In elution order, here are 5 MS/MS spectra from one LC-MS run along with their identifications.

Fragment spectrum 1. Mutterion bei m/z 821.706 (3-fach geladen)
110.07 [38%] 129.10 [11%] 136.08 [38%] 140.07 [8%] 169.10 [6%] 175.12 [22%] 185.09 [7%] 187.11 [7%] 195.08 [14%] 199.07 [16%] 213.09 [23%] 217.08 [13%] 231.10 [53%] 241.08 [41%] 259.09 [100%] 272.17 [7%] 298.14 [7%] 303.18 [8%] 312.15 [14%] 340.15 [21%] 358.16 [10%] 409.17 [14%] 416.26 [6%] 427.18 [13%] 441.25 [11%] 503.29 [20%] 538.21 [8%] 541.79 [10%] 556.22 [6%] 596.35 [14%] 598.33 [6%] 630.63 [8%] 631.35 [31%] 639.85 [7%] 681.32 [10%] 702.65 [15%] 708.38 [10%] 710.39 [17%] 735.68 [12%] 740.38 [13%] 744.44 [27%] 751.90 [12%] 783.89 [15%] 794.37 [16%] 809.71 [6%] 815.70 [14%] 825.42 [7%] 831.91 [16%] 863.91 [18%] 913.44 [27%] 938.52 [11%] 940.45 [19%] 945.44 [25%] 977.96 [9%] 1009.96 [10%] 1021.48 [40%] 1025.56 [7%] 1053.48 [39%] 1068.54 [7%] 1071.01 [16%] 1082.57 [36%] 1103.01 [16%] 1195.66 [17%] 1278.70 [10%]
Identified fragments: 175.12 y1 | 303.18 y2 | 416.26 y3 | 503.29 y4 | 631.35 y5 | 744.44 y6 | 441.25 y7(2+) | 938.52 y8 | 1082.57 y10 | 541.79 y10(2+) | 1195.66 y11 | 598.33 y11(2+) | 740.38 y13(2+) | 783.89 y14(2+) | 863.91 y15(2+) | 945.44 y16(2+) | 1009.96 y17(2+) | 1053.48 y18(2+) | 702.65 y18(3+) | 1103.01 y19(2+) | 735.68 y19(3+) | 259.09 b2 | 358.16 b3 | 1278.70 y12-CH4SO | 708.38 y13-CH4SO(2+) | 751.90 y14-CH4SO(2+) | 831.91 y15-CH4SO(2+) | 913.44 y16-CH4SO(2+) | 977.96 y17-CH4SO(2+) | 1021.48 y18-CH4SO(2+) | 1071.01 y19-CH4SO(2+) | 241.08 b2-H2O | 340.15 b3-H2O | 427.18 b4-H2O | 556.22 b5-H2O | 231.10 a2 | 815.70 p-H2O(3+) | 169.10 internal-VS-H2O | 187.11 internal-VS | 199.07 internal-SE-H2O | 217.08 internal-SE | 110.07 H immonium | 136.08 Y immonium
Possible sequences:
#1 EEVSEYC[Carbamidomethyl]SHM[Oxidation]IGSGHLQSLQR, probability 99%
Source protein: Macrophage colony-stimulating factor 1 (CSF1, P09603)
Protein positions: 33-53

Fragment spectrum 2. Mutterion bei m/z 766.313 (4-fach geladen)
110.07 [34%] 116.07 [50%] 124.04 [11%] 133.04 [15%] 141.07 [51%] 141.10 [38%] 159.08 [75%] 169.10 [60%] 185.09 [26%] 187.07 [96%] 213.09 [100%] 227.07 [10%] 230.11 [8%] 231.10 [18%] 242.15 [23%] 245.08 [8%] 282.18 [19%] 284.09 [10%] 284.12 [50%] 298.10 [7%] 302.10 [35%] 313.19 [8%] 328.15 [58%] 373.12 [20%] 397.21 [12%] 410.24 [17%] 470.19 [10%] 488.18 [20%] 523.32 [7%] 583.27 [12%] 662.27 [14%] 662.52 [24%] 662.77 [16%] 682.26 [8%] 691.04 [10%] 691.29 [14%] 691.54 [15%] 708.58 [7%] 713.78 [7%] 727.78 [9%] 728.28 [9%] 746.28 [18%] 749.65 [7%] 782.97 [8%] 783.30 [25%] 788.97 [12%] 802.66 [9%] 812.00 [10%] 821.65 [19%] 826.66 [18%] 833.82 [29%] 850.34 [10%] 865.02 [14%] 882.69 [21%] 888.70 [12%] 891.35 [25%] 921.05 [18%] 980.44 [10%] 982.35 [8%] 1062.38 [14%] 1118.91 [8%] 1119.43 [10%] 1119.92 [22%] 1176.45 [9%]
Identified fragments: 116.07 y1 | 231.10 y2 | 328.15 y3 | 488.18 y4 | 891.35 y15(2+) | 1119.92 y18(2+) | 1176.45 y19(2+) | 865.02 y21(3+) | 888.70 y22(3+) | 921.05 y23(3+) | 691.04 y23(4+) | 187.07 b2 | 302.10 b3 | 470.19 b5 | 583.27 b6 | 213.09 y2-H2O | 833.82 y14-H2O(2+) | 284.09 b3-H2O | 159.08 a2 | 141.10 internal-PA-CO | 169.10 internal-PA | 227.07 internal-ED-H2O | 242.15 internal-LQ | 245.08 internal-ED | 282.18 internal-PAL | 284.12 internal-DPA | 298.10 internal-C[Carbamidomethyl]H | 313.19 internal-ALQ | 373.12 internal-C[Carbamidomethyl]PD | 397.21 internal-DPAL | 410.24 internal-PALQ | 523.32 internal-PALQI | 110.07 H immonium | 133.04 C(cam) immonium | 691.29 y23(4+) 13C | 691.54 y23(4+) 13C2
Possible sequences:
#1 GEDPALQIC[Carbamidomethyl]C[Carbamidomethyl]HPGC[Carbamidomethyl]TPRPAC[Carbamidomethyl]C[Carbamidomethyl]HC[Carbamidomethyl]PDP, probability 90%
Source protein: Arylsulfatase A (ARSA, P15289)
Protein positions: 480-505

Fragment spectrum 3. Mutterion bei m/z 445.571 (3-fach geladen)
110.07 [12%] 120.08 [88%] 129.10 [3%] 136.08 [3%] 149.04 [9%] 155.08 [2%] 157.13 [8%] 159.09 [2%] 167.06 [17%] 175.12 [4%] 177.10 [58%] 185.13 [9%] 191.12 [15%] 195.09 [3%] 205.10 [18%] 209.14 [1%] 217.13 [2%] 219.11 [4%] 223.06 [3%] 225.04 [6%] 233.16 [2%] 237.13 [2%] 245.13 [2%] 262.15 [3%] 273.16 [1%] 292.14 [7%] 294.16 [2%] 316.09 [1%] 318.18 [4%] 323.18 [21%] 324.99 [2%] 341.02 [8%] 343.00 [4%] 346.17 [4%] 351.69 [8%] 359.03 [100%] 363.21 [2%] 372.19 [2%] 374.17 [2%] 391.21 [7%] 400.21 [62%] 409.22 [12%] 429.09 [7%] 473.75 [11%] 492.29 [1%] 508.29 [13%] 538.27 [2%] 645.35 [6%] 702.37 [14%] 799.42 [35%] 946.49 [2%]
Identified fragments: 175.12 y1 | 262.15 y2 | 409.22 y3 | 508.29 y4 | 645.35 y5 | 323.18 y5(2+) | 702.37 y6 | 351.69 y6(2+) | 799.42 y7 | 400.21 y7(2+) | 946.49 y8 | 473.75 y8(2+) | 205.10 b2 | 318.18 b3 | 245.13 y2-NH3 | 391.21 y3-H2O | 177.10 a2 | 155.08 internal-PG | 157.13 internal-LA-CO | 185.13 internal-LA | 191.12 internal-AF-CO | 195.09 internal-GH | 209.14 internal-HV-CO | 219.11 internal-AF | 237.13 internal-HV | 292.14 internal-PGH | 294.16 internal-GHV | 538.27 internal-PGHVF | 110.07 H immonium | 120.08 F immonium
Possible sequences:
#1 GFLAFPGHVFSR, probability 99%
Source protein: Basement membrane-specific heparan sulfate proteoglycan core protein (HSPG2, P98160)
Protein positions: 4210-4221

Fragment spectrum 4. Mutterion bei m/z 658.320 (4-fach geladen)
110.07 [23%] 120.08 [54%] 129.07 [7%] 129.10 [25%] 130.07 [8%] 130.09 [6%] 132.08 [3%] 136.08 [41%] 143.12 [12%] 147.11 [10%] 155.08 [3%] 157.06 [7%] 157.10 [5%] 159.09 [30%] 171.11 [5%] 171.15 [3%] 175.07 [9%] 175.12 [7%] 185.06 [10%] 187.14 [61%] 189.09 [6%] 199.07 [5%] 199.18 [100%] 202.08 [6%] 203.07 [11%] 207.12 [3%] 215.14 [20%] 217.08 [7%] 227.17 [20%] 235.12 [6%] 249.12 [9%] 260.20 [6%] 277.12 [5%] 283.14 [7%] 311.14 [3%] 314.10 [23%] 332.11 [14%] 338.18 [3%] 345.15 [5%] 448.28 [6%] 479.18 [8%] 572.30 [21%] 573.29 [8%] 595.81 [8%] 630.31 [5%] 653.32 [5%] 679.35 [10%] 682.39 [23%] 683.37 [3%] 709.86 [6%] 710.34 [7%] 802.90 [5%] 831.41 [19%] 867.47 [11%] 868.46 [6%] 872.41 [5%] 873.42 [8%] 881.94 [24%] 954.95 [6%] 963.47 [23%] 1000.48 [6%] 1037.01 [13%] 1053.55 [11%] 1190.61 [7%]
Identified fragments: 147.11 y1 | 260.20 y2 | 448.28 y4 | 682.39 y6 | 867.47 y8 | 1053.55 y9 | 1190.61 y10 | 595.81 y10(2+) | 653.32 y11(2+) | 709.86 y12(2+) | 802.90 y13(2+) | 831.41 y14(2+) | 881.94 y15(2+) | 963.47 y16(2+) | 227.17 b2 | 129.10 y1-H2O | 130.09 y1-NH3 | 954.95 y16-NH3(2+) | 199.18 a2 | 175.07 internal-N[Deamidated]S-CO | 185.06 internal-N[Deamidated]S-H2O | 187.14 internal-TI-CO | 189.09 internal-ST | 199.07 internal-SE-H2O | 203.07 internal-N[Deamidated]S | 207.12 internal-PH-CO | 215.14 internal-TI | 217.08 internal-SE | 235.12 internal-PH | 249.12 internal-EF-CO | 277.12 internal-EF | 283.14 internal-FY-CO | 311.14 internal-FY | 314.10 internal-N[Deamidated]SE-H2O | 332.11 internal-N[Deamidated]SE | 345.15 internal-TGW | 479.18 internal-N[Deamidated]SEF | 110.07 H immonium | 120.08 F immonium | 136.08 Y immonium | 159.09 W immonium
Possible sequences:
#1 LIN[Deamidated]SEFYTGWLDHWGQPHSTIK, probability 90%
#2 LINSEFYTGWLDHWGQPHSTIK isolated at M+1, probability 10%
Source protein: Beta-galactosidase (GLB1, P16278)
Protein positions: 264-285

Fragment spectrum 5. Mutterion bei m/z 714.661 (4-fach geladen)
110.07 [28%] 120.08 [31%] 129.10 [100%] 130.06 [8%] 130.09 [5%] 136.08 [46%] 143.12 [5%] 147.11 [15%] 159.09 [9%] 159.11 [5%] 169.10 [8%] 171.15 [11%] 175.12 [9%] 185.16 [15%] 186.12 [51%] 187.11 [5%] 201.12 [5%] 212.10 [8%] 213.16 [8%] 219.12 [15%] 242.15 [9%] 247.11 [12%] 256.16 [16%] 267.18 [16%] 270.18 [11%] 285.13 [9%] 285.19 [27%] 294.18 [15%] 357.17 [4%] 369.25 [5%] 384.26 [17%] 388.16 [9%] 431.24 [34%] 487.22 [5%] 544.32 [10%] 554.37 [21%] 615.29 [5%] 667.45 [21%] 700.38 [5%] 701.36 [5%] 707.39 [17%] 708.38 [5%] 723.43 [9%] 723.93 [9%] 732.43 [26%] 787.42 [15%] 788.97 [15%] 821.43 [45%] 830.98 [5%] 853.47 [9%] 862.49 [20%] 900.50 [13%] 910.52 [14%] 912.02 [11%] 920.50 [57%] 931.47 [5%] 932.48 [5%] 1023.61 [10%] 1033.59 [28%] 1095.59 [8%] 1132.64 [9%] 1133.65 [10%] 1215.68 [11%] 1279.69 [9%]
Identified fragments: 147.11 y1 | 294.18 y2 | 431.24 y3 | 544.32 y4 | 707.39 y5 | 821.43 y6 | 920.50 y7 | 1033.59 y8 | 1132.64 y9 | 1279.69 y10 | 186.12 b2 | 285.19 b3 | 384.26 b4 | 554.37 b6 | 667.45 b7 | 1023.61 b10 | 732.43 b14(2+) | 788.97 b15(2+) | 862.49 b16(2+) | 912.02 b17(2+) | 129.10 y1-H2O | 130.09 y1-NH3 | 1215.68 y10-CH4SO | 169.10 b2-NH3 | 267.18 b3-H2O | 723.43 b14-H2O(2+) | 853.47 b16-H2O(2+) | 185.16 internal-VL-CO | 212.10 internal-PN | 213.16 internal-VL | 219.12 internal-M[Oxidation]V-CO | 242.15 internal-IQ | 247.11 internal-M[Oxidation]V | 256.16 internal-VVG | 270.18 internal-VGL | 285.13 internal-HF | 357.17 internal-IQD | 369.25 internal-VVGL | 110.07 H immonium | 120.08 F immonium | 136.08 Y immonium | 723.93 b14-H2O(2+) 13C | 1133.65 y9 13C
Possible sequences:
#1 GKVVGLIQDLKPNTIM[Oxidation]VLVNYIHFK, probability 99%
Source protein: Thyroxine-binding globulin (SERPINA7, P05543)
Protein positions: 183-207

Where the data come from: The biological material was derived from Homo sapiens. Recorded for this sample: material: urine; clinical group: healthy; extract: protein fraction (ultrafiltration retentate, digested); fraction: fraction 7-9; method: LC-MS/MS, Q Exactive. Precursors were fragmented using HCD.